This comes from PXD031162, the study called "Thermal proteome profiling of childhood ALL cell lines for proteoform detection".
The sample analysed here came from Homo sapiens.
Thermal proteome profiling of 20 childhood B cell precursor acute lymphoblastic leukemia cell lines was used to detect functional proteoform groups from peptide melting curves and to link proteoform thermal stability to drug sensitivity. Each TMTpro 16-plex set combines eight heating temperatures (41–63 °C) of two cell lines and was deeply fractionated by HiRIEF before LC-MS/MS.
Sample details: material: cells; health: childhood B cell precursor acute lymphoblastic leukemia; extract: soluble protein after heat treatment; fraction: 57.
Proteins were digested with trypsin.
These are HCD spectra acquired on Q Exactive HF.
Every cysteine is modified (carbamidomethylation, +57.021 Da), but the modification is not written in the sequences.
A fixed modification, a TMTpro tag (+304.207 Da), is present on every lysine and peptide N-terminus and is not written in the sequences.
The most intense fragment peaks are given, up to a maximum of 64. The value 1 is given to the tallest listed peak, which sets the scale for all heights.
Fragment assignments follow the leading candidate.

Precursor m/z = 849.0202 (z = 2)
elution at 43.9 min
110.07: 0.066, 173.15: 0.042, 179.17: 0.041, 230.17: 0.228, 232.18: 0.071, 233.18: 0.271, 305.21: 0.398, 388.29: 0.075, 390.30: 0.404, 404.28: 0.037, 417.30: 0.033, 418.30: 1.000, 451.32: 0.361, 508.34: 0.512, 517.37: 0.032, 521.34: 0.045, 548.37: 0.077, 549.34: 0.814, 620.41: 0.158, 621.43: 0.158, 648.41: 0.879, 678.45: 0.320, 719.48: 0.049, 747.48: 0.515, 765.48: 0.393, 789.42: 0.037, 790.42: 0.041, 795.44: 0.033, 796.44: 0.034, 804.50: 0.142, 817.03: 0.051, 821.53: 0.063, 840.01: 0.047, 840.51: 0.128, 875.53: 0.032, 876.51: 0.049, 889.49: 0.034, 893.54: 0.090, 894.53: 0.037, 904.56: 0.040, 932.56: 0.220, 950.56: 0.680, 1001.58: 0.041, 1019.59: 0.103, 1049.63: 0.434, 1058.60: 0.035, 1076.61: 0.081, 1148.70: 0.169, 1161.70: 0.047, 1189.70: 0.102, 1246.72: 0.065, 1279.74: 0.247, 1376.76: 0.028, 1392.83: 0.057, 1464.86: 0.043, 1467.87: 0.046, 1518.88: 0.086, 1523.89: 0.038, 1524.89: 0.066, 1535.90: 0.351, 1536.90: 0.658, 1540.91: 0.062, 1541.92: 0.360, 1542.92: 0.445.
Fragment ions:
m/z 451.32: y1
m/z 508.34: y2
m/z 621.43: y3
m/z 678.45: y4
m/z 765.48: y5
m/z 893.54: y6
m/z 950.56: y7
m/z 1049.63: y8
m/z 1148.70: y9
m/z 1279.74: y10
m/z 418.30: b1
m/z 549.34: b2
m/z 648.41: b3
m/z 747.48: b4
m/z 804.50: b5
m/z 932.56: b6
m/z 1019.59: b7
m/z 1076.61: b8
m/z 1189.70: b9
m/z 1246.72: b10
m/z 875.53: y6-H2O
m/z 876.51: y6-NH3
m/z 1001.58: b7-H2O
m/z 1058.60: b8-H2O
m/z 390.30: a1
m/z 521.34: a2
m/z 620.41: a3
m/z 719.48: a4
m/z 904.56: a6
m/z 1161.70: a9
m/z 840.01: parent-H2O++
m/z 840.51: parent-NH3++
m/z 305.21: whole tag
Ranking:
* IMVVGQSGLGK, very high, 99%
Mods: only the fixed ones; Monoisotopic mass: 1696.0203 Da; Mass error: +3.3 ppm; Cleavages seen: 10 of 10; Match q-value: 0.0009; Specificity: one end was not made by the enzyme